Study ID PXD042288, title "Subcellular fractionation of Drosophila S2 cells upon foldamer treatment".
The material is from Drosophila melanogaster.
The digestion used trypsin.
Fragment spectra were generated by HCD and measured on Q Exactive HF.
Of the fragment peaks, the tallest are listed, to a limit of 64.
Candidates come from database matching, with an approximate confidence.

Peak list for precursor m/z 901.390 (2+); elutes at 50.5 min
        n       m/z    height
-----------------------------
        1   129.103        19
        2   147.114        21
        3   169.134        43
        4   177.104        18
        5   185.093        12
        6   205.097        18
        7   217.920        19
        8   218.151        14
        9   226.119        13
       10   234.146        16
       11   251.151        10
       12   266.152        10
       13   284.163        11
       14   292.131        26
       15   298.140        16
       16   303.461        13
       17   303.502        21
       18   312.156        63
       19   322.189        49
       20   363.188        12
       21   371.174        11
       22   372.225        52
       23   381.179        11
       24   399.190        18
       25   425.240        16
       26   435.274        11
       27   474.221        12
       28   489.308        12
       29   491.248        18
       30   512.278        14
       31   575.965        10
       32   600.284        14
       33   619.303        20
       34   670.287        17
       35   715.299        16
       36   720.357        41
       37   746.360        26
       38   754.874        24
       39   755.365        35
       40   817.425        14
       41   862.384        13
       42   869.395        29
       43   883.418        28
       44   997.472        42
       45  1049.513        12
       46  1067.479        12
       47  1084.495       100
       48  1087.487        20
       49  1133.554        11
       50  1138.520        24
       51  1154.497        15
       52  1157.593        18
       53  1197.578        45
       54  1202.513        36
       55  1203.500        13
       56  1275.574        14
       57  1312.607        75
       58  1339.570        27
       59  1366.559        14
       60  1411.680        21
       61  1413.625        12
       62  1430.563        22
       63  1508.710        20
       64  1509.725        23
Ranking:
1. DSLFHDFYEM[Oxidation]EPQK	confident, 99%
PTMs: oxidation on M10
Molecular formula: C81H112N18O27S
Calculated monoisotopic mass: 1800.7665 Da
Explained intensity: 25%
Species: Drosophila melanogaster
Measured neutral mass: 1800.765 Da
Residues whose order the peaks leave open: D1-F4, Y8-E9, M10-E11, P12-Q13
Assigned peaks:
ion	m/z
y1	147.114
y3	372.225
y8	1087.487
y9	1202.513
y10	1339.570
y10++	670.287
b5	600.284
b6	715.299
b7	862.384
b9	1154.497
b11	1430.563
y1-H2O	129.103
y9-CH4SO	1138.520
y10-CH4SO	1275.574
b3-H2O	298.140
b11-CH4SO	1366.559
parent-CH4SO++	869.395